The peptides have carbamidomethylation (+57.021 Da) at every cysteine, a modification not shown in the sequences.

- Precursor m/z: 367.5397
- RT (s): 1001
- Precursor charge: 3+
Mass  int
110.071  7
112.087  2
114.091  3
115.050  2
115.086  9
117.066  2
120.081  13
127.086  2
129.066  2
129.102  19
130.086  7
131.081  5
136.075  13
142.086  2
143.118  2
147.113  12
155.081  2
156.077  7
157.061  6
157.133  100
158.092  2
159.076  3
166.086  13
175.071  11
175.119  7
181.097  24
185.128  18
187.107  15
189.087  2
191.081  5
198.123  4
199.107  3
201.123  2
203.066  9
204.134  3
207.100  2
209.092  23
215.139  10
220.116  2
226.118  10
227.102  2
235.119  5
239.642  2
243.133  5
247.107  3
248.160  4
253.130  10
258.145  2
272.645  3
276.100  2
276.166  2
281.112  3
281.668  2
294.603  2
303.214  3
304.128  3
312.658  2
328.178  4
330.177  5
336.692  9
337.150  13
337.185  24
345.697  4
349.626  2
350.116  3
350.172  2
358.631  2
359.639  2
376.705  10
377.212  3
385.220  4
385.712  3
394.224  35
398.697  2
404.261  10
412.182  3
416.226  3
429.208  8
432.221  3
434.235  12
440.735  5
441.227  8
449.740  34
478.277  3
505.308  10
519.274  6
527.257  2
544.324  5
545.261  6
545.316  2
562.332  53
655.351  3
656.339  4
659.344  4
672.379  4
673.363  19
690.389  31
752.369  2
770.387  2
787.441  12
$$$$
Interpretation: AIEPQGTTRK
ID confidence: almost certain
Formula: C46H81N15O16
Precursor mass error: -1.2 ppm
Backbone bonds with an ion: 8 of 9
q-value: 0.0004
Order not fixed by the main ion series: A1-I2
Peaks accounted for:
a2	157.133
y5	562.332
y7 2+	394.224
y8-H2O 2+	449.740
y6	690.389
y6-NH3 2+	337.185
int(EP-H2O)	209.092
y6-NH3	673.363
y1-H2O	129.102
b2	185.128
y7	787.441
y1	147.113
y3	404.261
int(IE-CO)	215.139
int(PQ)	226.118
y4	505.308
y6-H2O 2+	336.692
y1-NH3	130.086
y5-H2O	544.324
int(IE)	243.133
int(GT-CO)	131.081
y6-H2O	672.379
y6 2+	345.697
int(PQ-CO)	198.123
y7-H2O 2+	385.220
int(EP-CO)	199.107
y2	303.214
int(GTTR)	416.226
int(EPQG)	412.182
y7-NH3 2+	385.712
int(GT)	159.076
y5 2+	281.668
imm R-NH3	112.087
int(EP)	227.102

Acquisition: Sampled organism(s): Bos taurus. Sample details: material: rod outer segment membranes. Digest: trypsin. MS2 spectra: HCD, acquired on Orbitrap Exploris 480.